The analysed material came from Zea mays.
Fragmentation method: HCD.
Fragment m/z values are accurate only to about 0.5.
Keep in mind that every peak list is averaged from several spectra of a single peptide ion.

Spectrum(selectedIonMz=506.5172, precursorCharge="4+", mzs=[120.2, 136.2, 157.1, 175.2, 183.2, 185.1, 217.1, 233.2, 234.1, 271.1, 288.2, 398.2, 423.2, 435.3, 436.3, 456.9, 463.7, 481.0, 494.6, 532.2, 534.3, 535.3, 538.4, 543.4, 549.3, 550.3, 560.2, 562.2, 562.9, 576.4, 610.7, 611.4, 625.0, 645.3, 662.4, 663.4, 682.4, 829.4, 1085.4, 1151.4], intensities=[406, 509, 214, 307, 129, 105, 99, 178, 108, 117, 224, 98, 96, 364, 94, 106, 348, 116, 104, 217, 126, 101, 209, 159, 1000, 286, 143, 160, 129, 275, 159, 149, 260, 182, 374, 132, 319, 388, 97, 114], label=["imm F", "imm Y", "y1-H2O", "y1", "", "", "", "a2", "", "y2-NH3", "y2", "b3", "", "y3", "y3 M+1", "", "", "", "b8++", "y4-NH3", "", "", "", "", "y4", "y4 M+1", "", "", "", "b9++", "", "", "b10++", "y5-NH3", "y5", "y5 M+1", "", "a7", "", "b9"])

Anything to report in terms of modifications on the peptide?
No modification to report.

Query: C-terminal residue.
R, that is, arginine.

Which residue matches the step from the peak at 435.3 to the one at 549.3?
The observed gap, 114.0, agrees with the residue mass of asparagine (N), 114.0.

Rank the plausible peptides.
1. LFHDKESMYPLLNFLR - 99%

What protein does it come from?
Sucrose synthase 2 (SUS1, P49036), residues 173 to 188.

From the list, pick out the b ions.
b3, b8, b9 and b10.

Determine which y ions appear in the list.
y1, y2, y3, y4 and y5.